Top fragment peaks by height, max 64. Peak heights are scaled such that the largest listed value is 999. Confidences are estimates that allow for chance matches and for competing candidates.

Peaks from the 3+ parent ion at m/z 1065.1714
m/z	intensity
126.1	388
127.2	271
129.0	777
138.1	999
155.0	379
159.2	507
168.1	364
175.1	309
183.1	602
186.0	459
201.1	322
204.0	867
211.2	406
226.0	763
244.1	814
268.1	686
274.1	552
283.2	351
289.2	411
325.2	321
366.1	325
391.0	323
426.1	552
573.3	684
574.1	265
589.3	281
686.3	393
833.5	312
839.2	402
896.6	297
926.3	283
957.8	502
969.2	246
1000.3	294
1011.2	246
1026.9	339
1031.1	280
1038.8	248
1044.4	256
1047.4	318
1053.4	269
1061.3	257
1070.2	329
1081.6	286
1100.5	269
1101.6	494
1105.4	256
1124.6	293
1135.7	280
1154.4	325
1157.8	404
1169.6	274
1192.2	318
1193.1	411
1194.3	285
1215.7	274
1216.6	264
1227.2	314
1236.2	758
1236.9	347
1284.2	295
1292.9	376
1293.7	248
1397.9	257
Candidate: GVSVGPILSSSASDIFCDNENGPNFLFHNR
How sure: confident
Monoisotopic mass: 3192.4935 Da | Matched intensity: 36% | Stretches of unproven order: G1-S3, V4-G5, P6-I7, I15-E20, P23-N24
Peak labels: b3 = 244.1; a2 = 129.0; y22++ = 1236.2; y4 = 573.3; y3 = 426.1; y9 = 1101.6; y2 = 289.2; y5 = 686.3; y23++ = 1292.9; y17++ = 1026.9; y18++ = 1070.2; b4-H2O = 325.2; b21++ = 1047.4; y6 = 833.5; y1 = 175.1; y10 = 1215.7; y4 M+1 = 574.1; y10 M+1 = 1216.6; y25++ = 1397.9; y8 = 1044.4; y19++ = 1105.4; y16++ = 969.2

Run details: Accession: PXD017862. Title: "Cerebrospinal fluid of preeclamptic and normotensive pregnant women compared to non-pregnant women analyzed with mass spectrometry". Derived from Homo sapiens. Sample conditions: material: cerebrospinal fluid; clinical group: non-pregnant. The protein sample was treated with trypsin for digestion. Note that the data were acquired on Orbitrap Fusion Lumos with HCD fragmentation. The fragment scans are low resolution (about ±0.5 m/z).